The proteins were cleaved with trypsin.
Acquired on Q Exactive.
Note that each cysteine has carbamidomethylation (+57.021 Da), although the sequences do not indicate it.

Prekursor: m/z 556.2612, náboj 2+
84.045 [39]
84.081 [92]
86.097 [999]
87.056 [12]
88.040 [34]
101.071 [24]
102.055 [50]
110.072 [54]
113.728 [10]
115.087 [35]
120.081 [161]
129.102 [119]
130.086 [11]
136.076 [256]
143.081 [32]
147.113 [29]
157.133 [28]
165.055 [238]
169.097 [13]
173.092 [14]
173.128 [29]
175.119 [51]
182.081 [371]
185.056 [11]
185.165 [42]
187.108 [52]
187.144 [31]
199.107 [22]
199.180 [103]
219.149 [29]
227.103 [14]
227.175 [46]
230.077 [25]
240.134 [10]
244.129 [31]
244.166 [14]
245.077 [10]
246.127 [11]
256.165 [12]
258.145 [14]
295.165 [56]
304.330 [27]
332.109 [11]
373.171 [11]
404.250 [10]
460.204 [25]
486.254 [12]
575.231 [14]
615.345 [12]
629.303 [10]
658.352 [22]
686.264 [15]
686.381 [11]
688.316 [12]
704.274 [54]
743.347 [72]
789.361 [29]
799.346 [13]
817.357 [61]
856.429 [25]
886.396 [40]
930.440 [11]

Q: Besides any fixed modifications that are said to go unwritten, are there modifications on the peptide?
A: No, none.

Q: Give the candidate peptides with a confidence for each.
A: DKESDELLY [high]

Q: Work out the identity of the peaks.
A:
ion	m/z
y1	182.081
y2	295.165
b2	244.129
b3	373.171
b4	460.204
b5	575.231
b6	704.274
b7	817.357
b8	930.440
b2-NH3	227.103
b6-H2O	686.264
b7-H2O	799.346
a1	88.040
a7	789.361
internal LL-CO	199.180
internal LL	227.175
internal KE-H2O	240.134
internal DE	245.077
internal KE	258.145
internal ESD	332.109
imm. E-H2O	84.045
imm. K-NH3	84.081
imm. L/I	86.097
imm. E	102.055
imm. Y	136.076

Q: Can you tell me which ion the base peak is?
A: What appears at m/z 86.097 is imm. L/I, namely the immonium ion of leucine or isoleucine.

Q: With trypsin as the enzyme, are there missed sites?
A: Missed sites: 1, after K2.